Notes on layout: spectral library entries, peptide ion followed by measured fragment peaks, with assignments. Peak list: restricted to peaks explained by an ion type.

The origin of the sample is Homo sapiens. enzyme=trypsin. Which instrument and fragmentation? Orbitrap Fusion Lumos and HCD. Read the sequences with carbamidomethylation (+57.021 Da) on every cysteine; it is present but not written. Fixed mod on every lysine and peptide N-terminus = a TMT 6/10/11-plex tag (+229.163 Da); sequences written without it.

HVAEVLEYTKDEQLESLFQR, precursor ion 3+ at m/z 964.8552
- 110.071 / 4 "imm(H)"
- 120.080 / 8 "imm(F)"
- 136.075 / 4 "imm(Y)"
- 158.092 / 4 "y_1-NH3"
- 175.119 / 35 "y_1"
- 230.170 / 100 "whole tag"
- 276.135 / 5 "int. FQ"
- 286.154 / 8 "y_2-NH3"
- 300.158 / 5 "int. VAE"
- 339.236 / 19 "a_1"
- 367.230 / 76 "b_1"
- 383.226 / 10 "b_5++"
- 433.223 / 5 "y_3-NH3"
- 438.300 / 8 "a_2"
- 439.768 / 4 "b_6++"
- 450.247 / 7 "y_3"
- 466.298 / 41 "b_2"
- 504.291 / 8 "b_7++"
- 537.335 / 16 "b_3"
- 638.379 / 4 "a_4"
- 650.362 / 28 "y_5"
- 666.378 / 37 "b_4"
- 765.445 / 26 "b_5"
- 779.400 / 7 "y_6"
- 811.441 / 4 "y_11++"
- 811.942 / 7 "y_11++ isotope"
- 814.981 / 6 "b_10++"
- 861.971 / 9 "y_12++"
- 872.488 / 24 "b_11++"
- 878.532 / 18 "b_6"
- 892.493 / 9 "y_7"
- 937.010 / 11 "b_12++"
- 937.507 / 15 "b_12++ isotope"
- 943.495 / 15 "y_13++"
- 943.996 / 24 "y_13++ isotope"
- 958.864 / 12 "parent-H2O+++"
- 959.190 / 40 "parent-NH3+++"
- 1001.044 / 12 "b_13++"
- 1007.571 / 16 "b_7"
- 1008.027 / 4 "y_14++"
- 1020.546 / 11 "y_8"
- 1057.588 / 7 "b_14++"
- 1064.555 / 6 "y_15++"
- 1065.061 / 14 "y_15++ isotope"
- 1114.091 / 9 "y_16++"
- 1114.587 / 16 "y_16++ isotope"
- 1122.112 / 6 "b_15++"
- 1149.590 / 36 "y_9"
- 1156.624 / 6 "b_16-H2O++"
- 1157.112 / 12 "b_16-NH3++"
- 1213.656 / 9 "b_17-NH3++"
- 1214.127 / 16 "y_18++"
- 1263.663 / 15 "y_19++"
- 1359.725 / 14 "b_19++"
Confidence: high

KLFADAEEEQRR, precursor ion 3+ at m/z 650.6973
- 112.087 / 6 "imm(R-NH3)"
- 157.109 / 3 "y_1-H2O"
- 158.093 / 6 "y_1-NH3"
- 175.119 / 80 "y_1"
- 230.143 / 8 "y_3++"
- 230.170 / 28 "whole tag"
- 294.218 / 11 "b_1++"
- 294.665 / 7 "y_4++"
- 331.219 / 3 "y_2"
- 350.760 / 12 "b_2++"
- 359.186 / 14 "y_5++"
- 424.295 / 15 "b_3++"
- 442.253 / 5 "y_3-NH3"
- 459.226 / 61 "y_7++"
- 459.812 / 8 "b_4++"
- 517.326 / 63 "b_5++"
- 552.844 / 9 "b_6++"
- 571.293 / 3 "y_4-NH3"
- 587.428 / 10 "b_1"
- 588.324 / 3 "y_4"
- 617.366 / 21 "b_7++"
- 644.693 / 24 "parent-H2O+++"
- 645.024 / 100 "parent-NH3+++"
- 681.887 / 19 "b_8++"
- 700.338 / 6 "y_5-NH3"
- 700.506 / 4 "b_2"
- 717.360 / 4 "y_5"
- 746.408 / 16 "b_9++"
- 801.427 / 4 "b_10-H2O++"
- 810.432 / 11 "b_10++"
- 847.582 / 4 "b_3"
- 888.480 / 41 "b_11++"
- 900.414 / 10 "y_7-NH3"
- 917.439 / 12 "y_7"
- 918.618 / 4 "b_4"
- 1032.463 / 4 "y_8"
- 1033.641 / 34 "b_5"
- 1103.509 / 4 "y_9"
- 1233.725 / 5 "b_7"
- 1362.759 / 4 "b_8"
Confidence: high